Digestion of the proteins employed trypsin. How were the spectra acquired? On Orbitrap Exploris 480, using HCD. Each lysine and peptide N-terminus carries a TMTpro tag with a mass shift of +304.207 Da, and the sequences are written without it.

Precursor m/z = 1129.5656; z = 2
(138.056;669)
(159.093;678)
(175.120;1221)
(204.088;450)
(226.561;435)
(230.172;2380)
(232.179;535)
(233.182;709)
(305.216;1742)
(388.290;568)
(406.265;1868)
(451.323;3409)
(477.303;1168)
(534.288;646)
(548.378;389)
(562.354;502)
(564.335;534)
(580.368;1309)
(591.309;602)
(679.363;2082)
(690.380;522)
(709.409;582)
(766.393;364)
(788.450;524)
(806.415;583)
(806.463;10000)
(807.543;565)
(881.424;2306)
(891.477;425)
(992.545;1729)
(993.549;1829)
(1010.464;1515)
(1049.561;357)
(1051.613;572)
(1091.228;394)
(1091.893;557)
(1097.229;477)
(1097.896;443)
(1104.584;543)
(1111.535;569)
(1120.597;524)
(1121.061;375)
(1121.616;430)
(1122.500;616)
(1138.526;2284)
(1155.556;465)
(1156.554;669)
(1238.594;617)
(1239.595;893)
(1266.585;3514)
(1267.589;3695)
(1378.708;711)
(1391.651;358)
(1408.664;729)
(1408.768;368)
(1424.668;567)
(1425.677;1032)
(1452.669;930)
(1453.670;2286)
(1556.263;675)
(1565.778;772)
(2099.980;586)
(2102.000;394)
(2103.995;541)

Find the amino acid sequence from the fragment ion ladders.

The precursor m/z of 1129.5656 at charge 2+ translates to a neutral mass of 2257.117 Da.

The y series goes from the C-terminus, and its starting value is water plus a proton (19.018):
y1 451.323: +432.305 = K(+304.21)
y2 580.368: +129.045 = E
y3 709.409: +129.041 = E
y4 806.463: +97.054 = P
y5 992.545: +186.082 = W
y6 1120.597: +128.052 = Q
Taking the last y ion from MH+ leaves 1137.53 = unidentified residues

b ladder, read from the N-terminal end, beginning with a proton (1.007):
b1 406.265: +405.258 = T with the terminal +304.21
b2 477.303: +71.038 = A
b3 564.335: +87.032 = S
b4 679.363: +115.028 = D
b5 766.393: +87.030 = S
b6 881.424: +115.031 = D
b7 1010.464: +129.040 = E
b8 1138.526: +128.062 = Q
b9 1266.585: +128.059 = Q
b10 1452.669: +186.084 = W

We match the spectrum to TASDSDEQQWPEEK, calculated mass 2257.100 Da.

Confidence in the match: almost certain, 99%
Assigned peaks:
  159.093 imm W
  305.216 intact tag
  406.265 b1
  451.323 y1
  477.303 b2
  562.354 y2-H2O
  564.335 b3
  580.368 y2
  679.363 b4
  709.409 y3
  766.393 b5
  788.450 y4-H2O
  806.463 y4
  881.424 b6
  992.545 y5
  993.549 y5 isotope
  1010.464 b7
  1120.597 y6
  1121.061 precursor-NH3++
  1138.526 b8
  1238.594 a9
  1239.595 a9 isotope
  1266.585 b9
  1267.589 b9 isotope
  1424.668 a10
  1452.669 b10